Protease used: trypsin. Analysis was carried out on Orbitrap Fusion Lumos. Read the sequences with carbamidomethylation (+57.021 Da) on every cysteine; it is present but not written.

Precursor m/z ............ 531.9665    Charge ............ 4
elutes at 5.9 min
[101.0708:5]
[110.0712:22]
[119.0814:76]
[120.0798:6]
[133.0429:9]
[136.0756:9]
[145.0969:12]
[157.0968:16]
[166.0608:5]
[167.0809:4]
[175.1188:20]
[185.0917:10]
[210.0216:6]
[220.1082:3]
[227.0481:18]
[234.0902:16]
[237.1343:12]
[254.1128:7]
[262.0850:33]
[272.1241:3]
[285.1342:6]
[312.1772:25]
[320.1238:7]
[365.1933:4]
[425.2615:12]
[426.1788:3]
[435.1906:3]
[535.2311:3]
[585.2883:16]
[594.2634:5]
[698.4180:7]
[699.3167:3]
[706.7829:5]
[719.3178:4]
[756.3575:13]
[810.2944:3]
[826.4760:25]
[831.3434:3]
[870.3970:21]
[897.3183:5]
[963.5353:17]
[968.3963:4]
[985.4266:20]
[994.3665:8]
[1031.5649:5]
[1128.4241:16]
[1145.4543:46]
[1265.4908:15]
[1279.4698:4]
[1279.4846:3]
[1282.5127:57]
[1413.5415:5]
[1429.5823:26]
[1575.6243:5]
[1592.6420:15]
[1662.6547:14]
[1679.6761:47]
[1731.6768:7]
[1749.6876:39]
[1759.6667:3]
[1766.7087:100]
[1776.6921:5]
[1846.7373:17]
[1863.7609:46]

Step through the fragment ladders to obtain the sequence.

In neutral form, the 4+ precursor at m/z 531.9665 has a mass of 2123.837 Da.

y series (read from the C-terminus; start 19.018, water plus a proton):
y1 175.1188: +156.1010 = R
y2 312.1772: +137.0584 = H
y3 425.2615: +113.0843 = L/I
y4 585.2883: +160.0268 = C(+57.02)
y6 756.3575: +171.0692 = maybe G + N; order not shown
y7 870.3970: +114.0395 = N
y8 985.4266: +115.0296 = D
y9 1145.4543: +160.0277 = C(+57.02)
y10 1282.5127: +137.0584 = H
y11 1429.5823: +147.0696 = F
y12 1592.6420: +163.0597 = Y
y13 1679.6761: +87.0341 = S
y14 1766.7087: +87.0326 = S
y15 1863.7609: +97.0522 = P
From the last y ion to the intact peptide (MH+): 261.08 = maybe C(+57.02) + T, or M(+15.99) + N; order not shown

The steps fix {261.08}PSSYFHCDN{171.0692}CLHR, where a mass stands for residues that they leave open. Any L could be I.

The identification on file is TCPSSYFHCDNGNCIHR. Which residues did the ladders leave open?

261.08 Da is TC[Carbamidomethyl], whose residues add up to 261.078.
171.0692 Da is GN, whose residues add up to 171.064.
Total: 2123.836 Da calculated, 2123.837 Da from the precursor.

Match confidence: 99%
Labelled peaks:
  110.07 imm H
  120.08 imm F
  133.04 imm C(cam)
  136.08 imm Y
  157.10 int(PS-CO)
  167.08 int(PS-H2O)
  175.12 y1
  185.09 int(PS)
  234.09 a2
  254.11 int(PSS-H2O)
  262.09 b2
  272.12 int(PSS)
  285.13 int(FH)
  312.18 y2
  425.26 y3
  535.23 int(SYFH)
  585.29 y4
  706.78 y11-NH3++
  719.32 int(PSSYFH)
  756.36 y6
  831.34 y13-H2O++
  870.40 y7
  968.40 y8-NH3
  985.43 y8
  1128.42 y9-NH3
  1145.45 y9
  1265.49 y10-NH3
  1282.51 y10
  1429.58 y11
  1575.62 y12-NH3
  1592.64 y12
  1662.65 y13-NH3
  1679.68 y13
  1749.69 y14-NH3
  1766.71 y14
  1846.74 y15-NH3
  1863.76 y15
Probable second peptide in the scan: VHQIELAPR/2 at m/z 531.81, with b2 237.13, b3 365.19, y6 698.42, y7 826.48, y8 963.54